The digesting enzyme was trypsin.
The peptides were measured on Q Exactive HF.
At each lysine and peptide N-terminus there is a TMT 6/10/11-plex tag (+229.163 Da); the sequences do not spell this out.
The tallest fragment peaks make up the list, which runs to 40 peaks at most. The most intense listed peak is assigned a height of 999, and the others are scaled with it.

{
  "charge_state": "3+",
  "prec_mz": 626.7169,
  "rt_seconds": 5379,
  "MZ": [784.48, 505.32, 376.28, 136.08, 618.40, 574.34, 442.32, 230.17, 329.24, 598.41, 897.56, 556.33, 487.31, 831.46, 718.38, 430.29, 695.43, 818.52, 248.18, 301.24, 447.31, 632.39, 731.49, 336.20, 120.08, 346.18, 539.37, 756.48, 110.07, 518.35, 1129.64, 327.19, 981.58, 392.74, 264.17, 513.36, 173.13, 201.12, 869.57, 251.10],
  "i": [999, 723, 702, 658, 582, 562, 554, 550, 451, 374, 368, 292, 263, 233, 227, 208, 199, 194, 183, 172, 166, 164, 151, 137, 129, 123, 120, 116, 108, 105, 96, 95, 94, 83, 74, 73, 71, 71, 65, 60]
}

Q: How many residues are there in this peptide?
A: It has 13 residues.

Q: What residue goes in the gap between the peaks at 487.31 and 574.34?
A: It works out to 87.03, which fits serine (S) (residue mass 87.03).

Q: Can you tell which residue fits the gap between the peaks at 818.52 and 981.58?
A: The gap equals 163.06 and corresponds to tyrosine (Y), which has a residue mass of 163.06.

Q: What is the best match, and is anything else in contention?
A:
#1 VSASPLLYSLIEK 0.99

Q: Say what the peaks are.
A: 136.08 [imm(Y)]; 173.13 [SL-CO internal]; 201.12 [SL internal]; 230.17 [tag ion]; 251.10 [YS internal]; 301.24 [a1]; 329.24 [b1]; 376.28 [y1]; 487.31 [b3]; 505.32 [y2]; 556.33 [b4-H2O]; 574.34 [b4]; 618.40 [y3]; 731.49 [y4]; 756.48 [a6]; 784.48 [b6]; 818.52 [y5]; 869.57 [a7]; 897.56 [b7]; 981.58 [y6]; 1129.64 [b9-H2O]

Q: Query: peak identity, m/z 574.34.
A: m/z 574.34 represents b4, namely the first 4 residues (VSAS), charge 1+.